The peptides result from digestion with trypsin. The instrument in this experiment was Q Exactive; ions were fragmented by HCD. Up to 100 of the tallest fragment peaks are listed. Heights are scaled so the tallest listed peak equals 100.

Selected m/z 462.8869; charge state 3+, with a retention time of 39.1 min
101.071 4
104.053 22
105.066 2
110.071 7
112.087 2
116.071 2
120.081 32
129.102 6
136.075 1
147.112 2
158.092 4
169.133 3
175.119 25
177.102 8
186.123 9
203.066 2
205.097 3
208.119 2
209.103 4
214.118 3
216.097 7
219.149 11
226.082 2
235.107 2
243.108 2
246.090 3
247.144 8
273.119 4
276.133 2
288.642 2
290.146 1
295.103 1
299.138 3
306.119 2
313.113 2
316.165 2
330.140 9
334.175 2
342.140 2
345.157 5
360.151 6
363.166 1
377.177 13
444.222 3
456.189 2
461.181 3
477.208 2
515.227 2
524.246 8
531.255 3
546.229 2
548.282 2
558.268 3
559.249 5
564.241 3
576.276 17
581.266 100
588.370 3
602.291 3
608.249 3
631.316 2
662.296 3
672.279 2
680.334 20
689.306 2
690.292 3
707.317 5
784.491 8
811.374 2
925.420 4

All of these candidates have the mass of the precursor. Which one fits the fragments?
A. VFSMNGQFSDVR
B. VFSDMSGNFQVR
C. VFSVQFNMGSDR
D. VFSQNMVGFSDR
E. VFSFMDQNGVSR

Choice D (VFSQNMVGFSDR).

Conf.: 0.99
Explained peaks: 101.071 immonium Q | 104.053 immonium M | 112.087 immonium R-17 | 120.081 immonium F | 158.092 y1-17 | 175.119 y1 | 177.102 int(GF-28) | 203.066 int(SD) | 205.097 int(GF) | 216.097 int(SQ) | 219.149 a2 | 235.107 int(FS) | 243.108 int(QN) | 246.090 int(NM) | 247.144 b2 | 273.119 y2-17 | 290.146 y2 | 316.165 b3-18 | 330.140 int(SQN) | 334.175 b3 | 345.157 int(NMV) | 360.151 y3-17 | 363.166 int(FSQ) | 377.177 y3 | 444.222 b4-18 | 461.181 int(SQNM) | 477.208 int(FSQN) | 524.246 y4 | 548.282 a5 | 558.268 b5-18 | 559.249 b5-17 | 564.241 y5-17 | 576.276 b5 | 581.266 y5 | 680.334 y6 | 689.306 b6-18 | 690.292 b6-17 | 707.317 b6 | 811.374 y7 | 925.420 y8